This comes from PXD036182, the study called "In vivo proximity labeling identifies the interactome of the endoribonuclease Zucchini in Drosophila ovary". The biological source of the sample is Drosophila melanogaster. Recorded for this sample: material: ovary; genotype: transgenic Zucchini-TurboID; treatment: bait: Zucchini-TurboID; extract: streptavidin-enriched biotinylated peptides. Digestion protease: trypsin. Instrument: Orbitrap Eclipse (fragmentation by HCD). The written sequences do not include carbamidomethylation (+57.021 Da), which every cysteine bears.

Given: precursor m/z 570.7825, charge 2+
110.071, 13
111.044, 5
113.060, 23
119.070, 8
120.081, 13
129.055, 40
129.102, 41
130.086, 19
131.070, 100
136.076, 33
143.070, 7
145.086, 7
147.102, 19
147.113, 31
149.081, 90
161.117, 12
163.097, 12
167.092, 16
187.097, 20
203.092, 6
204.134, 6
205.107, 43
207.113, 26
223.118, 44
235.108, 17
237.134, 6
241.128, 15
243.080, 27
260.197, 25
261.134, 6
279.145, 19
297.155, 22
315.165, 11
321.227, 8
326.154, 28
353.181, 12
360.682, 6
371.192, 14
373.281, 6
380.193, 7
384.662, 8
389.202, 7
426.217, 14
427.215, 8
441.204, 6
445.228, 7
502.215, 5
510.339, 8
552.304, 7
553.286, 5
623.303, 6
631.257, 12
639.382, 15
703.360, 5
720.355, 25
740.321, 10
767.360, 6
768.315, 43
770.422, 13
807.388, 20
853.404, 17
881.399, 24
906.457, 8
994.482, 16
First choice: AYVSPPEYSK
P(correct): 99%
Modified residues: none | Share of listed intensity explained: 20% | Cleavages seen: 5 of 9 | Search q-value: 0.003 | Protein: Chorion protein S19 (Cp19, P07186) | Protein positions: 127-136 | Taxon: Drosophila melanogaster | Precursor neutral mass: 1139.550 Da | Order not fixed by the main ion series: A1-Y2, P6-S9
Labelled peaks: 129.10: y1-H2O, 136.08: imm. Y, 147.11: y1, 207.11: a2, 720.36: y6, 807.39: y7, 130.09: y1-NH3, 235.11: b2, 906.46: y8, 360.68: y6²⁺, 623.30: y5